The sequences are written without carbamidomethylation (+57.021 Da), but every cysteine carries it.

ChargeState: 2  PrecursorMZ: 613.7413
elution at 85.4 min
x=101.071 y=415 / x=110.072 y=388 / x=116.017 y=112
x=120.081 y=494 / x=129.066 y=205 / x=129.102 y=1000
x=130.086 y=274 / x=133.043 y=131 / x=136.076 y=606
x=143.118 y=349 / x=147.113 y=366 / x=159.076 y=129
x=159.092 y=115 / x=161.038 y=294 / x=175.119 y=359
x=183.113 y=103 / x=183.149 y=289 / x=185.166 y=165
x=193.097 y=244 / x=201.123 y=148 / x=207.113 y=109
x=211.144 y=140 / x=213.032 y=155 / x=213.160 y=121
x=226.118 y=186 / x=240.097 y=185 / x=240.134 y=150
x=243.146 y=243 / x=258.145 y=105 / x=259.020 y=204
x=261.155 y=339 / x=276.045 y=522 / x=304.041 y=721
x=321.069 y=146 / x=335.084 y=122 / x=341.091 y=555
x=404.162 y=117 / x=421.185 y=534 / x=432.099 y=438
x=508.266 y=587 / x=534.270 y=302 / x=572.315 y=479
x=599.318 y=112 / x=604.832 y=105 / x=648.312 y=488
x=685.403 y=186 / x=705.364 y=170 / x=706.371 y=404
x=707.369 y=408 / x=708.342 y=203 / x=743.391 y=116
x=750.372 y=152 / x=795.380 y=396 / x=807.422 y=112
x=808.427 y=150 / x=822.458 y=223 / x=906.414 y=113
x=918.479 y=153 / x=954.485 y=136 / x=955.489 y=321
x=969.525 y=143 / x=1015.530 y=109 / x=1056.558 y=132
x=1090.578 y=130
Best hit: CCQ[-17.0265]FNLCNK
Probability: 90%
Modified residues: ammonia loss on Q3 | Chemical formula: C49H75N15O16S3 | Theoretical neutral mass: 1225.4678 Da | Share of listed intensity explained: 31% | Backbone bonds with an ion: 7 of 8 | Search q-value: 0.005 | Protein match: CD59A glycoprotein (Cd59a, O55186) | Organism: Mus musculus | Measured neutral mass: 1225.468 Da
Labelled peaks:
ion	m/z
y(1)-H2O	129.102
y(3)	421.185
F immonium	120.081
y(5)	648.312
b(3)	432.099
y(6)	795.380
y(1)	147.113
y(2)	261.155
y(4)	534.270
y(1)-NH3	130.086
y(2)-H2O	243.146
b(2)	321.069
a(1)	133.043
y(3)-NH3	404.162
y(7)	906.414

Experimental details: Organism: Mus musculus. Experimental condition: genotype: wild type; material: bladder; extract: integral membrane fraction (carbonate-extracted); time: adult. Proteolytic enzyme: trypsin.